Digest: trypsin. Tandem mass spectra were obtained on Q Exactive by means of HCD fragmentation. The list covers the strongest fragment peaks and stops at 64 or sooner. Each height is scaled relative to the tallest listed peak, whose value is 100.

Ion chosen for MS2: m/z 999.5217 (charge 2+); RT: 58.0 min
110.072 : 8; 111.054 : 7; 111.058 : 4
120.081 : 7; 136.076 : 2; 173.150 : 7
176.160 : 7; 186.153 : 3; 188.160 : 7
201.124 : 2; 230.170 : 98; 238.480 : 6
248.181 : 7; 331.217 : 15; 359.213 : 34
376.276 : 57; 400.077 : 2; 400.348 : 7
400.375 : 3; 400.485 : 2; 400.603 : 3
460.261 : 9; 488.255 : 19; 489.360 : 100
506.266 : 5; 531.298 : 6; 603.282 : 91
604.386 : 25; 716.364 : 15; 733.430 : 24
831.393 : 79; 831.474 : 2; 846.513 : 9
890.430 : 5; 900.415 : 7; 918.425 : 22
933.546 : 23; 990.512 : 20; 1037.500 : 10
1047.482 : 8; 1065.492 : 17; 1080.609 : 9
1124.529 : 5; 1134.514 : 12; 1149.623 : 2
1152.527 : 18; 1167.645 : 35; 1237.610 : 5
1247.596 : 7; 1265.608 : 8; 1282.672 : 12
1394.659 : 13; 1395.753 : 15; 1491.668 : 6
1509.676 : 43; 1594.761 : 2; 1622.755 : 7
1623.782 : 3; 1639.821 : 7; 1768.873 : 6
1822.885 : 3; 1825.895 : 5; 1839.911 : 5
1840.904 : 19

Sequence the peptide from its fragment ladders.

Neutral mass 1997.029 Da (precursor m/z 999.5217, 2+).

y series (read from the C-terminus; start 19.018, water plus a proton):
y1 376.276: +357.258 = K(+229.16)
y2 489.360: +113.084 = L/I
y3 604.386: +115.026 = D
y4 733.430: +129.044 = E
y5 846.513: +113.083 = L/I
y6 933.546: +87.033 = S
y7 1080.609: +147.063 = F
y8 1167.645: +87.036 = S
y9 1282.672: +115.027 = tentatively D
y10 1395.753: +113.081 = L/I
y12 1639.821: +244.068 = a gap that may be D + E (this step gives no order)
Last y ion to whole peptide (MH+): 358.22 = E with the terminal +229.16

With a proton (1.007) as the starting point, the b ladder from the N-terminus reads:
b1 359.213: +358.206 = E with the terminal +229.16
b2 488.255: +129.042 = E
b3 603.282: +115.027 = D
b4 716.364: +113.082 = L/I
b5 831.393: +115.029 = tentatively D
b6 918.425: +87.032 = S
b7 1065.492: +147.067 = F
b8 1152.527: +87.035 = S
b9 1265.608: +113.081 = L/I
b10 1394.659: +129.051 = E
b11 1509.676: +115.017 = D
b12 1622.755: +113.079 = L/I
Interval from the last b ion to the full peptide (MH+ less H2O): 357.27 = K(+229.16)

That gives [+229.1629]-EEDL[115.029]SFSLEDLK[+229.1629]; these steps do not settle the rest. L stands for leucine or isoleucine, which have the same mass.

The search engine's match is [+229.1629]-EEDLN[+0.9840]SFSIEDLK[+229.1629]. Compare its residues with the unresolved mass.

115.029 = N[+0.9840] (calculated 115.027)
Whole peptide: calculated 1997.025 Da, measured 1997.029.

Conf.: 99%
Annotated peaks:
* 376.276 = y1
* 489.360 = y2
* 604.386 = y3
* 733.430 = y4
* 846.513 = y5
* 933.546 = y6
* 1080.609 = y7
* 1167.645 = y8
* 1282.672 = y9
* 1395.753 = y10
* 1639.821 = y12
* 359.213 = b1
* 488.255 = b2
* 603.282 = b3
* 716.364 = b4
* 831.393 = b5
* 918.425 = b6
* 1065.492 = b7
* 1152.527 = b8
* 1265.608 = b9
* 1394.659 = b10
* 1509.676 = b11
* 1622.755 = b12
* 900.415 = b6-H2O
* 1047.482 = b7-H2O
* 1134.514 = b8-H2O
* 1247.596 = b9-H2O
* 1491.668 = b11-H2O
* 331.217 = a1
* 460.261 = a2
* 890.430 = a6
* 1037.500 = a7
* 1124.529 = a8
* 1237.610 = a9
* 1594.761 = a12
* 990.512 = precursor-H2O++
* 201.124 = int(SI)
* 120.081 = immonium F
* 230.170 = intact tag